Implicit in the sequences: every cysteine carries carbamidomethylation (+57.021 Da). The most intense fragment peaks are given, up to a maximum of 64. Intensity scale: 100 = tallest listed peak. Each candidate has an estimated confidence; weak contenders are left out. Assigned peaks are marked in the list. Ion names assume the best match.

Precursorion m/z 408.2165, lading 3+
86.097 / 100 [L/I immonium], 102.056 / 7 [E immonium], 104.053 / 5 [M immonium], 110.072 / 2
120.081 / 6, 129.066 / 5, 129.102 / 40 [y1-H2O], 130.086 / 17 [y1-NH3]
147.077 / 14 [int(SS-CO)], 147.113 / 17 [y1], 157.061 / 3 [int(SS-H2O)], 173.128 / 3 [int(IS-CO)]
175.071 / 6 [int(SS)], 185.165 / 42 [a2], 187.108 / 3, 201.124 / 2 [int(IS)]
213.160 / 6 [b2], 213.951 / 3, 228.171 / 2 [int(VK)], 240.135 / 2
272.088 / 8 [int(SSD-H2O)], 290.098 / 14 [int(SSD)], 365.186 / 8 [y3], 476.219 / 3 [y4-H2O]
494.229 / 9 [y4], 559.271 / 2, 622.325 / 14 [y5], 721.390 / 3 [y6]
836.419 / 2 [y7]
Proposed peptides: {"VISSDVKESMK": "firm, 99%"}
Modified residues: none; Molecular formula: C51H91N13O19S; Calculated monoisotopic mass: 1221.6275 Da; Intensity explained: 93%; Bond coverage: 7 of 10

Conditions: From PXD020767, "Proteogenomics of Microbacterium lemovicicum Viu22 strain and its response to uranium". The analysed material came from Microbacterium sp. LEw-1055. Sample conditions: strain: Viu22. For digestion, trypsin was used. The instrument used was Q Exactive HF.